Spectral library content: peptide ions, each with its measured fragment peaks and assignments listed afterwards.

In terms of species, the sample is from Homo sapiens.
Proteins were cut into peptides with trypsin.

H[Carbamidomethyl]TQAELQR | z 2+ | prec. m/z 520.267
150.067 ... 8, 155.083 ... 4,
167.094 ... 78 "a1", 169.135 ... 4,
175.120 ... 13 "y1", 184.110 ... 8,
212.104 ... 7, 238.158 ... 3,
251.114 ... 7, 266.151 ... 5,
268.141 ... 8 "a2", 283.179 ... 3,
296.137 ... 13 "b2", 299.063 ... 9,
323.174 ... 4, 351.168 ... 3,
416.264 ... 7 "y3", 430.236 ... 11,
487.251 ... 6, 488.239 ... 15,
545.312 ... 4 "y4", 574.290 ... 4,
616.344 ... 15 "y5", 624.283 ... 4 "b5",
671.338 ... 25, 709.371 ... 3,
726.402 ... 5, 727.388 ... 5,
728.362 ... 71, 744.404 ... 41 "y6",
827.433 ... 31, 845.452 ... 70 "y7",
855.437 ... 32, 924.487 ... 12,
976.497 ... 43, 994.513 ... 41,
1004.495 ... 5, 1021.523 ... 39,
1038.528 ... 90, 1040.560 ... 100
P(correct): 85%
Alternative assignments: [Carbamidomethyl]-HTQAELQR (5%)

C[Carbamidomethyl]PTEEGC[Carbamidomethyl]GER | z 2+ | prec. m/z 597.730
143.081 ... 4, 147.112 ... 15,
161.408 ... 3, 164.033 ... 4,
171.075 ... 8, 171.112 ... 14 "internal-PT-CO",
175.118 ... 26 "y1", 178.526 ... 4,
181.060 ... 12, 199.071 ... 4,
199.106 ... 11 "internal-PT", 216.097 ... 21,
233.164 ... 7, 244.164 ... 39,
251.066 ... 5, 257.124 ... 4,
267.434 ... 5, 355.235 ... 5,
400.257 ... 5, 410.157 ... 5 "y7-NH3++",
504.774 ... 5, 520.605 ... 5,
578.231 ... 25 "y5", 707.277 ... 44 "y6",
836.313 ... 68 "y7", 838.324 ... 7,
916.412 ... 26, 937.368 ... 87 "y8",
947.350 ... 25, 959.438 ... 6,
980.402 ... 46, 981.419 ... 14,
1034.415 ... 100 "y9", 1193.652 ... 24
P(correct): 99%

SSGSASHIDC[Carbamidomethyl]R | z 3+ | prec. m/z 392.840
143.117 ... 10, 145.060 ... 4 "internal-SG",
147.076 ... 21 "a2", 147.112 ... 9,
149.023 ... 100, 157.060 ... 3 "b2-H2O",
159.075 ... 3 "internal-SA", 161.001 ... 3,
167.033 ... 11, 175.070 ... 9 "b2",
175.118 ... 18 "y1", 198.086 ... 4,
214.081 ... 8 "b3-H2O", 221.004 ... 26,
225.097 ... 3 "internal-SH", 231.111 ... 3,
240.132 ... 3, 251.067 ... 7,
272.169 ... 16, 307.663 ... 3,
314.991 ... 10, 335.148 ... 89 "y2",
429.695 ... 3 "y7++", 450.172 ... 14 "y3",
453.205 ... 3 "internal-SHID", 492.717 ... 4 "y9-H2O++",
497.243 ... 6, 511.297 ... 5,
515.254 ... 3, 563.257 ... 38 "y4",
614.321 ... 13, 631.265 ... 5,
668.295 ... 7, 700.315 ... 45 "y5",
787.340 ... 14, 787.348 ... 20 "y6",
858.389 ... 3 "y7", 945.417 ... 14 "y8",
1002.439 ... 28 "y9", 1089.464 ... 8 "y10"
P(correct): 99%